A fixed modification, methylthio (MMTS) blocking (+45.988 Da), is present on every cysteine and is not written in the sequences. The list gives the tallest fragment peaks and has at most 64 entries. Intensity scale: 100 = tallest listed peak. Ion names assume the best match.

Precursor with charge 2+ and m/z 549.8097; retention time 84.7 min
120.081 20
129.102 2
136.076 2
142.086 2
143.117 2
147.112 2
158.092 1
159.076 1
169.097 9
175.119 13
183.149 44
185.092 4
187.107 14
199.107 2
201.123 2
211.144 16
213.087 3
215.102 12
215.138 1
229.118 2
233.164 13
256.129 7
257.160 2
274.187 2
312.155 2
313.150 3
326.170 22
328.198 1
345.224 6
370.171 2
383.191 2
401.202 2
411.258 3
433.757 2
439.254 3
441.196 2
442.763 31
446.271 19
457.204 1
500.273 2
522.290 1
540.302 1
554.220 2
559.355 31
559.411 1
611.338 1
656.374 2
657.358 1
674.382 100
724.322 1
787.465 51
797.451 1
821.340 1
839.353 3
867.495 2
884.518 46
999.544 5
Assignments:
175.119  y1
274.187  y2
345.224  y3
446.271  y4
559.355  y5
674.382  y6
787.465  y7
884.518  y8
442.763  y8^2
999.544  y9
500.273  y9^2
215.102  b2
312.155  b3
158.092  y1-NH3
257.160  y2-NH3
328.198  y3-NH3
656.374  y6-H2O
657.358  y6-NH3
867.495  y8-NH3
433.757  y8-H2O^2
187.107  a2
183.149  int(PL-CO)
185.092  int(DP-CO)
201.123  int(LD-CO)
211.144  int(PL)
213.087  int(DP)
215.138  int(LT)
229.118  int(LD)
326.170  int(DPL)
401.202  int(DLTA)
439.254  int(PLDL)
441.196  int(DPLD)
540.302  int(PLDLT)
611.338  int(PLDLTA)
Likeliest peptide: VDPLDLTAVR (0.99)
Mods: none | Chemical formula: C48H83N13O16 | Calculated monoisotopic mass: 1097.6081 Da | Taxon: Marchantia polymorpha | Measured neutral mass: 1097.605 Da | Residues the ladder does not order: none

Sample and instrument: Organism(s): Marchantia polymorpha. The proteins had been digested by trypsin. The instrument in this experiment was Orbitrap Exploris 480; ions were fragmented by HCD.